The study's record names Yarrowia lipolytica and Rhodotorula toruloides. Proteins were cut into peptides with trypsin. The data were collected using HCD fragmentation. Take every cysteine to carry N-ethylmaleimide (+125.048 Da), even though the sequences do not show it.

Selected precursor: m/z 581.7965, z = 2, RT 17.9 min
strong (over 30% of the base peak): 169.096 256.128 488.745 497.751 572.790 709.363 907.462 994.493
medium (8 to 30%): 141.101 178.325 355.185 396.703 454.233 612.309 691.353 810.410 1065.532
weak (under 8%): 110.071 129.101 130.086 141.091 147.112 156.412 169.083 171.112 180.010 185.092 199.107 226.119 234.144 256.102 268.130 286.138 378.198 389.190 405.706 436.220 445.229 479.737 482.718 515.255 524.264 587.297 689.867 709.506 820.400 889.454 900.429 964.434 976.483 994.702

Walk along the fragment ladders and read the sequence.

The precursor, m/z 581.7965 with charge state 2+, has neutral mass 1161.578 Da.

Start at 19.018 (water plus a proton) and follow the y series from the C-terminus:
y1 147.112: +128.094 = K
y2 234.144: +87.032 = S
y4 378.198: +144.054 = perhaps G + S (order unknown)
y5 515.255: +137.057 = H
y6 612.309: +97.054 = P
y7 709.363: +97.054 = P
y8 810.410: +101.047 = T
y9 907.462: +97.052 = P
y10 994.493: +87.031 = S
y11 1065.532: +71.039 = A
From the last y ion to the intact peptide (MH+): 97.05 = P

b fragments, read from the N-terminus, starting with one proton (1.007):
b2 169.096: +168.089 = perhaps A + P (order unknown)
b3 256.128: +87.032 = S
b5 454.233: +198.105 = perhaps P + T (order unknown)

Together the steps give PASPTPPH[144.054 Da]SK, with each open stretch written as its mass.

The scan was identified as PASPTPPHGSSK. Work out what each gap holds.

GS weighs 144.053, for the gap of 144.054.
Calculated mass 1161.578 Da; observed 1161.578 Da.

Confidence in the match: confident
Interpreted peaks:
709.363,y7
907.462,y9
256.128,b3
994.493,y10
169.096,b2
488.745,y10-H2O^2
497.751,y10^2
572.790,parent-H2O^2
141.101,a2
1065.532,y11
454.233,b5
810.410,y8
396.703,y8-H2O^2
355.185,y7^2
691.353,y7-H2O
612.309,y6
378.198,y4
889.454,y9-H2O
515.255,y5
199.107,internal PT
185.092,internal SP
436.220,b5-H2O
976.483,y10-H2O
405.706,y8^2
268.130,internal SPT-H2O
587.297,internal PTPPHG
524.264,y11-H2O^2
110.071,imm(H)
171.112,internal PT-CO
234.144,y2
286.138,internal SPT
389.190,internal PPHG
147.112,y1
445.229,y9-H2O^2
129.101,y1-H2O
130.086,y1-NH3